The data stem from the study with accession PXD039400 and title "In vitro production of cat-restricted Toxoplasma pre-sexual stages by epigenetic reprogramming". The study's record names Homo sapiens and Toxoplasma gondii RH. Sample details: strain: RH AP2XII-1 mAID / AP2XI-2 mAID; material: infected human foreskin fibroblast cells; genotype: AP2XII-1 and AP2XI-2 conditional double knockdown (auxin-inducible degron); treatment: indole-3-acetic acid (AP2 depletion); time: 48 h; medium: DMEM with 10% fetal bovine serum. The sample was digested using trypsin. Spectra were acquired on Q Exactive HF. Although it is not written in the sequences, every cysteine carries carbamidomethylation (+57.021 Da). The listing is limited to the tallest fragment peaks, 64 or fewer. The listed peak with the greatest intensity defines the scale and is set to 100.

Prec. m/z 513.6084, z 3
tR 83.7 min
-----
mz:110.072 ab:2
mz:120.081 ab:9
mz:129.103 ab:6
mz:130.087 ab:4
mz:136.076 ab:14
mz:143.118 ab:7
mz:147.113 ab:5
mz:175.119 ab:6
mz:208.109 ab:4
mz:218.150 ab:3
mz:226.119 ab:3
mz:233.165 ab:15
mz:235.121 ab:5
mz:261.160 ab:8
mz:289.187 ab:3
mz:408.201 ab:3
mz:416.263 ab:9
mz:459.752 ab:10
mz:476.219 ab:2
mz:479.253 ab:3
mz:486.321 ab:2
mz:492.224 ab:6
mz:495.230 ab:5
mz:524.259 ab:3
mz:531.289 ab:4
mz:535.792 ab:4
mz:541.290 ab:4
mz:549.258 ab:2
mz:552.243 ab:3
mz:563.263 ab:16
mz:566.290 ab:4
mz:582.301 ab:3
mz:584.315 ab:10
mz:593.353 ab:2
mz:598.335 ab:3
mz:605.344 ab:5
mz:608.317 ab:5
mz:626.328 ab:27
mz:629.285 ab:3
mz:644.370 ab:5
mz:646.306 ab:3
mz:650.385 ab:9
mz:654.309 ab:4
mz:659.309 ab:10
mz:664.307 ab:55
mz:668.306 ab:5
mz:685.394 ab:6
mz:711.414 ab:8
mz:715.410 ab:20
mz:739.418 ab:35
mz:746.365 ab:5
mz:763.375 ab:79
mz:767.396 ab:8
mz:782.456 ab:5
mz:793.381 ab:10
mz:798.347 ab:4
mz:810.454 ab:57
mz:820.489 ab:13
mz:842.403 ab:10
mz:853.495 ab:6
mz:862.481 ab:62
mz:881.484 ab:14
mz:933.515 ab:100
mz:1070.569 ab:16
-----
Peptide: AVSNPHAFALDQIR (99%)
Molecular formula: C68H107N21O20; Error: +2.1 ppm; Intensity explained: 33%; Taxon: Toxoplasma gondii; Precursor neutral mass: 1537.803 Da; Residues whose order the peaks leave open: A1-N4, Q12-I13
Peak identities: y8 = 933.515, y7 = 862.481, y6 = 715.410, y9 = 1070.569, y10++ = 584.315, Imm-F = 120.081, y3 = 416.263, a2 = 143.118, y1 = 175.119, y5 = 644.370, y9++ = 535.792, y4 = 531.289, internal PHAFA = 524.259, Imm-H = 110.072